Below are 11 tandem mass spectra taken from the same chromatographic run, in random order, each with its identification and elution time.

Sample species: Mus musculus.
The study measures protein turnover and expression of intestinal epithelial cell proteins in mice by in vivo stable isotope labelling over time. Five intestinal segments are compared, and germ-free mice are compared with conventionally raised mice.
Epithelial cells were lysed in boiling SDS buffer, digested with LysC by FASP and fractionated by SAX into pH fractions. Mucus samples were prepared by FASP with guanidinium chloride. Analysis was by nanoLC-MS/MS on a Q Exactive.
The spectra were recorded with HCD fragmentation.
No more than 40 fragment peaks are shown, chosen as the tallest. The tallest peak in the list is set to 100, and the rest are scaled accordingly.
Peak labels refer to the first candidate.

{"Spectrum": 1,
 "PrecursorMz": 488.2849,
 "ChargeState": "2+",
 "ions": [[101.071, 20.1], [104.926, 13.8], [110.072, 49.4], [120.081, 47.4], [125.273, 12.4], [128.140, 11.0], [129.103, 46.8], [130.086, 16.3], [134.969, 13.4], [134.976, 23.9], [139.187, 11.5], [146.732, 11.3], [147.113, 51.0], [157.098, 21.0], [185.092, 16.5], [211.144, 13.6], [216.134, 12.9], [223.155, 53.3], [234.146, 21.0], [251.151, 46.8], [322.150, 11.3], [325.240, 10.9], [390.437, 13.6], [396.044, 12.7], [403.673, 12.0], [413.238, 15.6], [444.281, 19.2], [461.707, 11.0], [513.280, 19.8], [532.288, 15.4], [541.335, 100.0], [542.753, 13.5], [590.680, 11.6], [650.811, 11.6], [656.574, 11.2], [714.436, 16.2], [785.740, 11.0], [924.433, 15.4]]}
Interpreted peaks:
y1 147.113
y2 234.146
y4 444.281
y5 541.335
b2 185.092
b3 322.150
b5 532.288
y1-18 129.103
y1-17 130.086
y2-18 216.134
a2 157.098
imm H 110.072
Top candidate: SPHLPPLSK, probability 99%
Elution time: 38.0 minutes

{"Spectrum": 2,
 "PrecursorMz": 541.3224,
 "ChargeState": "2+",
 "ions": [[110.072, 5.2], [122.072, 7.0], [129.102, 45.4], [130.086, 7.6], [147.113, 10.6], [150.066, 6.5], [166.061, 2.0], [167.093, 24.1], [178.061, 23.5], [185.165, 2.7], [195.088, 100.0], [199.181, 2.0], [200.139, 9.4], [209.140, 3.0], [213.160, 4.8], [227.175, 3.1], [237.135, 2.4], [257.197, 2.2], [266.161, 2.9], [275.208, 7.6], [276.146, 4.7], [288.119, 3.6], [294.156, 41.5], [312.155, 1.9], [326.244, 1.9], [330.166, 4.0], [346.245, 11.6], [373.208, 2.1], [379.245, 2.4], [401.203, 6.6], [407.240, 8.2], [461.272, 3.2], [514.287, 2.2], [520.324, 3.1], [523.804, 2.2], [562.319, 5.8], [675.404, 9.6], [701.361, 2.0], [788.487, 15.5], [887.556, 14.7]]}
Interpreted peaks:
y1 147.113
y2 275.208
y3 346.245
y4 461.272
y5 562.319
y6 675.404
y7 788.487
y8 887.556
b2 195.088
b3 294.156
b4 407.240
b5 520.324
y1-18 129.102
y1-17 130.086
y2-18 257.197
b3-18 276.146
a2 167.093
a3 266.161
a4 379.245
int(VI-28) 185.165
int(IL-28) 199.181
int(AK) 200.139
int(HV-28) 209.140
int(VI) 213.160
int(IL) 227.175
int(HV) 237.135
int(TDA) 288.119
int(LTD-18) 312.155
int(VIL) 326.244
int(LTD) 330.166
int(LTDA) 401.203
imm H 110.072
Top candidate: GHVILTDAKK, probability 99%
Elution time: 10.0 minutes

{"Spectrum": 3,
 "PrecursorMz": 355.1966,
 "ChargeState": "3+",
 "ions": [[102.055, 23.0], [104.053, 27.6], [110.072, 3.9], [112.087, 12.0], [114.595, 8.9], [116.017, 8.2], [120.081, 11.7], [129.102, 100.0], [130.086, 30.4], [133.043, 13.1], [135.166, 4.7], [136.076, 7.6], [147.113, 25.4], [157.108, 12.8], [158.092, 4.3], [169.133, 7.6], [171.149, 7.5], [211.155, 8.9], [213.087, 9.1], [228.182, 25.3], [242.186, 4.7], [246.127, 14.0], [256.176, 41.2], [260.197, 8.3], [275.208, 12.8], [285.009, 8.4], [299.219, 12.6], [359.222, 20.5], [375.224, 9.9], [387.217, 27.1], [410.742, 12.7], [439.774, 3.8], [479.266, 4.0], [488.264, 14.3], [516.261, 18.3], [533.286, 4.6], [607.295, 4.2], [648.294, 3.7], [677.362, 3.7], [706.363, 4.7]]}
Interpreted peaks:
y1 147.113
y2 275.208
y5 677.362
b2 256.176
b3 387.217
b4 516.261
y1-18 129.102
y1-17 130.086
b2-17^2 120.081
a2 228.182
a3 359.222
a4 488.264
int(LK) 242.186
imm E 102.055
imm M 104.053
imm R-17 112.087
imm C(cam) 133.043
Top candidate: RVMEC[Carbamidomethyl]LKK, probability 99%
Elution time: 10.4 minutes

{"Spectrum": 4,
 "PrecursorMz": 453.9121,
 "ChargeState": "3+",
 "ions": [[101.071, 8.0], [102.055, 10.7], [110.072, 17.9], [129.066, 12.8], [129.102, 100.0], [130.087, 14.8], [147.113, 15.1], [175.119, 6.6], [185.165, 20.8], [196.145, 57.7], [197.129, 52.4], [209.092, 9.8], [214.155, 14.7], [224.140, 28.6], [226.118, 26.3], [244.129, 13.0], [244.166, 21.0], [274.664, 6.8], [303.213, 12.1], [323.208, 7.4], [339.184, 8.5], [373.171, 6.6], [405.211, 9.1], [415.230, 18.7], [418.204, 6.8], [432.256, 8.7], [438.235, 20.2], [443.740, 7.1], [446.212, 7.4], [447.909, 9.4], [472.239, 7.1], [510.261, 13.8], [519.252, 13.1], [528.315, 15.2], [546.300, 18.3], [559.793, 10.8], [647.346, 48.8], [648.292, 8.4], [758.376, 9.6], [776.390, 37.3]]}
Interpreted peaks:
y1 147.113
y2 303.213
y3 432.256
y4 546.300
y5 647.346
y6 776.390
y8^2 510.261
y9^2 559.793
y1-18 129.102
y1-17 130.087
y3-17 415.230
y6-18 758.376
y7-18^2 443.740
b2-18 224.140
b3-18 323.208
b4-18 438.235
a1 101.071
a2 214.155
precursor-18^3 447.909
int(DK) 244.129
int(DKE) 373.171
int(VDKE) 472.239
imm E 102.055
Top candidate: QLVDKETNERK, probability 99%
Elution time: 8.3 minutes

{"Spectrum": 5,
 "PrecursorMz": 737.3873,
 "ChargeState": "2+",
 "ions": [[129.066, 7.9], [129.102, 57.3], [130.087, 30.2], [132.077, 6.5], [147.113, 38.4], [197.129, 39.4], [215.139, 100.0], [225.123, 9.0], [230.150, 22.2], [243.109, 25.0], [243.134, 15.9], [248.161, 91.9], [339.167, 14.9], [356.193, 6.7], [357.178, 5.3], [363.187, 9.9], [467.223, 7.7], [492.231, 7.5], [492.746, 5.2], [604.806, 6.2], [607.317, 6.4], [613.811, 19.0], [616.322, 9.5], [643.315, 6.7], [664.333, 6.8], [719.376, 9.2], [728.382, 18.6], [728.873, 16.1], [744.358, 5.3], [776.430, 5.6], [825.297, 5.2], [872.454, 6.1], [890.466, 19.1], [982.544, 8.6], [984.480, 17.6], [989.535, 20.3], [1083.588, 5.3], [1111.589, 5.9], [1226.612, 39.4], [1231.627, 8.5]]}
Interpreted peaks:
y1 147.113
y2 248.161
y3 363.187
y4 492.231
y6 776.430
y7 890.466
y8 989.535
y10 1231.627
y10^2 616.322
b2 243.134
b3 357.178
b8 982.544
b9 1111.589
b10 1226.612
b10^2 613.811
b11^2 664.333
y1-18 129.102
y1-17 130.087
y2-18 230.150
y7-18 872.454
y10-18^2 607.317
b2-18 225.123
b3-18 339.167
b4-18 467.223
b10-18^2 604.806
a2 215.139
a9 1083.588
precursor-18^2 728.382
precursor-17^2 728.873
int(NQ) 243.109
int(INQ) 356.193
Top candidate: EINQVNRKEDTK, probability 99%
Elution time: 7.4 minutes

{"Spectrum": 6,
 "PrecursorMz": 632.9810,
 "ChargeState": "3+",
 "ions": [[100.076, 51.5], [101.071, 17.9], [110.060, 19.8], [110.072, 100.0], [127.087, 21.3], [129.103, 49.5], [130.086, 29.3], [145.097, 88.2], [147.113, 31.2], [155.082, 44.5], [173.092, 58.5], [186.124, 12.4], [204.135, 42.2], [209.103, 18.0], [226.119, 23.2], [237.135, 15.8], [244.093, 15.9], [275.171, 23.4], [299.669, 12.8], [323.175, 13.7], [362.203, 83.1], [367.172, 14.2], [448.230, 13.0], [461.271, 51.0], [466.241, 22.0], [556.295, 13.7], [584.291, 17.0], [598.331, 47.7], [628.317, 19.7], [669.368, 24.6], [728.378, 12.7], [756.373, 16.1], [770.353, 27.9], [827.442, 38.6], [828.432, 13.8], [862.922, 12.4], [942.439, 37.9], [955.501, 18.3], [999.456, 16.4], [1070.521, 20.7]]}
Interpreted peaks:
y1 147.113
y2 204.135
y3 275.171
y4 362.203
y5 461.271
y6 598.331
y6^2 299.669
y7 669.368
y9 827.442
y11 955.501
y12 1070.521
y18^2 862.922
b2 173.092
b6 628.317
b7 756.373
b9 942.439
b10 999.456
y1-18 129.103
y1-17 130.086
y2-18 186.124
b2-18 155.082
b3-18 226.119
a2 145.097
a7 728.378
int(AH) 209.103
int(HV) 237.135
int(ADG) 244.093
int(GTAH) 367.172
imm Q 101.071
imm H 110.072
Top candidate: ATANRNQADGAGTAHVSAGK, probability 99%
Elution time: 11.5 minutes

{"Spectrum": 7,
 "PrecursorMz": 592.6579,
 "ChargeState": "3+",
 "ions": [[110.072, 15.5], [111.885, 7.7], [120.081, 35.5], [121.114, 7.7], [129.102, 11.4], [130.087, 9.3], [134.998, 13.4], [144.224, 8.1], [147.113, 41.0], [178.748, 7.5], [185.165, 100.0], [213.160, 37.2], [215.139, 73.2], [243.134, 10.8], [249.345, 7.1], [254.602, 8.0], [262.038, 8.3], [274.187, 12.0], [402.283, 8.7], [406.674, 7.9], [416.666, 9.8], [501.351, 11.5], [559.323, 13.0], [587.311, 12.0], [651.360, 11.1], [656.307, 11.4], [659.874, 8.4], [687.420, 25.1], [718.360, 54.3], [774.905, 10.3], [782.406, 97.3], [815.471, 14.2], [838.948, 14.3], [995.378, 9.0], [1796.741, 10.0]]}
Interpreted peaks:
y1 147.113
y3 402.283
y4 501.351
y6 687.420
y7 815.471
y11^2 651.360
y13^2 782.406
y14^2 838.948
b2 213.160
y1-18 129.102
y1-17 130.087
a2 185.165
imm F 120.081
Top candidate: VLFDRVAC[Carbamidomethyl]QGEVVRK, probability 99%
Elution time: 58.3 minutes

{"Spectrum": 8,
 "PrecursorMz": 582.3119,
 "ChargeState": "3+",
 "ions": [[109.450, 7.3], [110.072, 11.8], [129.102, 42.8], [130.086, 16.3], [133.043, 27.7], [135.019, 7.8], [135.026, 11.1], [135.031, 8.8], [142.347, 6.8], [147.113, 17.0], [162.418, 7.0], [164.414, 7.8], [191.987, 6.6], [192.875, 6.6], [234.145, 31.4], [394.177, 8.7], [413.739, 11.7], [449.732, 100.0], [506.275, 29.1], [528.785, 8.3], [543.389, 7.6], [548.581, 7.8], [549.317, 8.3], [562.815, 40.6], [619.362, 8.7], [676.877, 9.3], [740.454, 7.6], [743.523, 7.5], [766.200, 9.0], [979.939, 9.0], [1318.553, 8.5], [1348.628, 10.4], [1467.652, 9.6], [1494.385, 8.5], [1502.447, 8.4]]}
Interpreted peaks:
y1 147.113
y2 234.145
y3 394.177
b7^2 449.732
b8^2 506.275
b9^2 562.815
b10^2 619.362
y1-18 129.102
y1-17 130.086
imm C(cam) 133.043
Top candidate: RRIMPEDIIINC[Carbamidomethyl]SK, probability 99%
Elution time: 68.2 minutes

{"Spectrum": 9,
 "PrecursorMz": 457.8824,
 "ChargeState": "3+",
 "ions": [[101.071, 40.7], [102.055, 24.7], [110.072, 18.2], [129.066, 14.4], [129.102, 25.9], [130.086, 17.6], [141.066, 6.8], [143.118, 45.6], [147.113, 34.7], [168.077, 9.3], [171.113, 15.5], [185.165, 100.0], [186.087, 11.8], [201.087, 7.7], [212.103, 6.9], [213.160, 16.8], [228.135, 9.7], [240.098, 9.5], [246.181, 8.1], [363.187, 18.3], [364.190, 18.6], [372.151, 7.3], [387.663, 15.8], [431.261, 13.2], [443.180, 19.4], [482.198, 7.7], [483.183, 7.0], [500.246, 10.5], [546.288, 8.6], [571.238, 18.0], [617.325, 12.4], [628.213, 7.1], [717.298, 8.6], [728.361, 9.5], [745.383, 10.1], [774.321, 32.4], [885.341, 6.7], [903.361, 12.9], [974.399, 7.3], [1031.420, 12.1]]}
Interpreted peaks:
y1 147.113
y3 363.187
y4 500.246
y6 717.298
y7 774.321
y7^2 387.663
y8 903.361
y9 974.399
y10 1031.420
b2 213.160
y1-18 129.102
y1-17 130.086
y8-18^2 443.180
y11-18^2 571.238
a2 185.165
int(GA) 129.066
int(QG) 186.087
int(AE) 201.087
int(VQ) 228.135
imm Q 101.071
imm E 102.055
imm H 110.072
Top candidate: LVQGAEGGC[Carbamidomethyl]HSEK, probability 99%
Elution time: 8.7 minutes

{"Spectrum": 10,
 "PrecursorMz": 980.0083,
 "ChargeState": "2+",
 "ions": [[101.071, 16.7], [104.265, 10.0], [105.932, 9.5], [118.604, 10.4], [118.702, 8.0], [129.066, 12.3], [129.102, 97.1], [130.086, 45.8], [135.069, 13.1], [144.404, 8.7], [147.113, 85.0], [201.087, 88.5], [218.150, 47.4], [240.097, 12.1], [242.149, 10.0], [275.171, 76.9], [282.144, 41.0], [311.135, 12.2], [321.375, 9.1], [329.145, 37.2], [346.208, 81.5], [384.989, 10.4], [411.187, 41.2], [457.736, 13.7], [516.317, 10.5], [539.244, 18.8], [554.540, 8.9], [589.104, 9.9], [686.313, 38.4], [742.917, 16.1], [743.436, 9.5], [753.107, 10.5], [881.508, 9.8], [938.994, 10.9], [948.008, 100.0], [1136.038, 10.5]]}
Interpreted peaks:
y1 147.113
y2 218.150
y3 275.171
y4 346.208
y6 516.317
y9 743.436
b3 282.144
b4 411.187
b5 539.244
b6 686.313
y1-18 129.102
y1-17 130.086
precursor-64^2 948.008
int(AG) 129.066
int(AE) 201.087
int(GLA) 242.149
int(AEQ-18) 311.135
int(AEQ) 329.145
imm Q 101.071
Top candidate: [Gln->pyro-Glu]-QVAEQFLNM[Oxidation]RGGLGLAGAK, probability 99%
Elution time: 97.7 minutes

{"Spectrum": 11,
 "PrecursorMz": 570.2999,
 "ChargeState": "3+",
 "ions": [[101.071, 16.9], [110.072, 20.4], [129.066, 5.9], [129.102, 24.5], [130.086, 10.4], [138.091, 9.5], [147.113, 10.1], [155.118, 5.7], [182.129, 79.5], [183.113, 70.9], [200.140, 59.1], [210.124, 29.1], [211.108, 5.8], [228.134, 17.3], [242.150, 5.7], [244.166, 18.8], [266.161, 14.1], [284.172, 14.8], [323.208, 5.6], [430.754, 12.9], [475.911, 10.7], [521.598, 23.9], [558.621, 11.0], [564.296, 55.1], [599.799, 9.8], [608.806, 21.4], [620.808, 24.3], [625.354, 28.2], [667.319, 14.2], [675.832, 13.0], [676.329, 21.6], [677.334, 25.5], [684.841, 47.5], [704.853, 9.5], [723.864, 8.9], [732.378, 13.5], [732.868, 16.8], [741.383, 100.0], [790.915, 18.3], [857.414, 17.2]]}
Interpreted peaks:
y1 147.113
y2 284.172
y5 625.354
y10^2 620.808
y11^2 684.841
y12^2 741.383
y13^2 790.915
b2 228.134
b10^2 599.799
y1-18 129.102
y1-17 130.086
y2-18 266.161
y11-18^2 675.832
y11-17^2 676.329
y12-18^2 732.378
y12-17^2 732.868
b2-18 210.124
b2-17 211.108
b3-18 323.208
b12-17^2 704.853
a1 101.071
a2 200.140
precursor-18^3 564.296
int(IQ) 242.150
imm H 110.072
Top candidate: QVIQQRSEDNARHK, probability 99%
Elution time: 6.0 minutes